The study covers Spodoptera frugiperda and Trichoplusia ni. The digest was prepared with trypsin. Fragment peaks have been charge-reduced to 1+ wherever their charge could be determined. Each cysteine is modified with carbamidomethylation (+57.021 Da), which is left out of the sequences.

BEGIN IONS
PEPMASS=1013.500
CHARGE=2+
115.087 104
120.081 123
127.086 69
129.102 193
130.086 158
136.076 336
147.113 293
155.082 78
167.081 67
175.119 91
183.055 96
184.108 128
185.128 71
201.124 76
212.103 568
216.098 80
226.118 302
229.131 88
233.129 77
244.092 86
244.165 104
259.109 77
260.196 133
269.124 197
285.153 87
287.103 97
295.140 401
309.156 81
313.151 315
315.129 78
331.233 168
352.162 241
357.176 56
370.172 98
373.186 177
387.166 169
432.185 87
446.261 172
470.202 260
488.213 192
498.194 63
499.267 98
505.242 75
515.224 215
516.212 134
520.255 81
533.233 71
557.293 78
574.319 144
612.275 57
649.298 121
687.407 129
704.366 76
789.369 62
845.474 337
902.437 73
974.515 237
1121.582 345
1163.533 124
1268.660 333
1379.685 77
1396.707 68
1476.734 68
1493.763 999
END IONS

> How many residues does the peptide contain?
The peptide has 18 residues.

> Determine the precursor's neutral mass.
A neutral mass of 2024.985 Da follows from (m/z − 1.00728) × 2.

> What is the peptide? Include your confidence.
YGPNTPQFFEGTLQDAIK, 99%

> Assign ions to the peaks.
120.08: immonium F, 127.09: int GP-CO, 129.10: y1-H2O, 130.09: y1-NH3, 136.08: immonium Y, 147.11: y1, 155.08: int GP, 184.11: int PN-CO, 185.13: int AI, 212.10: int PN, 216.10: int NT, 226.12: int PQ, 244.09: int QD, 260.20: y2, 269.12: int GPN, 295.14: int PNT-H2O, 313.15: int PNT, 315.13: int QDA, 331.23: y3, 357.18: int LQD, 370.17: int GPNT, 373.19: int PQF, 432.19: b4, 446.26: y4, 505.24: a5, 515.22: b5-H2O, 516.21: b5-NH3, 520.26: int PQFF, 533.23: b5, 557.29: y5-NH3, 574.32: y5, 612.28: b6-H2O, 649.30: int PQFFE, 687.41: y6, 845.47: y8, 974.52: y9, 1121.58: y10, 1268.66: y11, 1379.69: y12-NH3, 1396.71: y12, 1476.73: y13-NH3, 1493.76: y13

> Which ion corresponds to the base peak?
The identity of the m/z 1493.763 peak is y13: the last 13 residues (PQFFEGTLQDAIK), charge 1+.